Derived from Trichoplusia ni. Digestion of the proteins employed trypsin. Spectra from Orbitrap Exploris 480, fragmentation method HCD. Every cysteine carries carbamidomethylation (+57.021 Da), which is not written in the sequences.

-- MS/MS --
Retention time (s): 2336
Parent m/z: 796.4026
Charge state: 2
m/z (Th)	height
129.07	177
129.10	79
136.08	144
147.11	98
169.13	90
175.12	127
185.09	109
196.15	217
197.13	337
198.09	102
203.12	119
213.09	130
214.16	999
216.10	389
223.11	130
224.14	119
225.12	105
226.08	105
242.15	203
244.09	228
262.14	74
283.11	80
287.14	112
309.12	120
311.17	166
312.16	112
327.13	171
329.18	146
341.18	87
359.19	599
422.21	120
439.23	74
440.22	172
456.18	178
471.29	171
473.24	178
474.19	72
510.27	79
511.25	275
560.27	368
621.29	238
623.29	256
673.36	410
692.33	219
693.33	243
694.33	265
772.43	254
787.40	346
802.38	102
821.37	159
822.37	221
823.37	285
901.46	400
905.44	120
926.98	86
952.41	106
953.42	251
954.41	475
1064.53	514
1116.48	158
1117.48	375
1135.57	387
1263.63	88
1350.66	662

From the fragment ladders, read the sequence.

The 2+ precursor at m/z 796.4026 corresponds to a neutral mass of 1590.791 Da.

Here is the y series, read from the C-terminus and starting from water plus a proton (19.018):
y1 147.11: +128.09 = K
y2 262.14: +115.03 = D
y3 359.19: +97.05 = P
y4 473.24: +114.05 = N
y5 560.27: +87.03 = S
y6 673.36: +113.09 = L/I
y7 772.43: +99.07 = V
y8 901.46: +129.03 = E
y9 1064.53: +163.07 = Y
y10 1135.57: +71.04 = A
y11 1263.63: +128.06 = Q
y12 1350.66: +87.03 = S
Delta (MH+ - last y): 241.14 = a mass that would fit L/I + Q

b ions in order from the N-terminus, measured from a proton (1.007):
b2 242.15: +241.14 = a mass that would fit L/I + Q
b3 329.18: +87.03 = S

Partial sequence: <gap 241.14>SQAYEVLSNPDK. I and L are not distinguished.

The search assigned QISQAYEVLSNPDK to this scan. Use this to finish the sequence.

QI accounts for the 241.14 gap (calc. 241.143).
Peptide mass: 1590.789 Da (calculated).

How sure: 0.99
Peak annotations: y1-H2O (129.10); imm(Y) (136.08); y1 (147.11); PD-CO internal (185.09); SQ-H2O internal (198.09); PD internal (213.09); a2 (214.16); SQ internal (216.10); b2-H2O (224.14); b2-NH3 (225.12); b2 (242.15); y2 (262.14); SQA internal (287.14); b3-H2O (311.17); b3-NH3 (312.16); NPD internal (327.13); b3 (329.18); y3-H2O (341.18); y3 (359.19); b4-H2O (439.23); b4-NH3 (440.22); y4 (473.24); b5-H2O (510.27); b5-NH3 (511.25); y5 (560.27); y6 (673.36); y7 (772.43); precursor-H2O²⁺ (787.40); b7-H2O (802.38); y8 (901.46); y9 (1064.53); y10 (1135.57); y11 (1263.63); y12 (1350.66)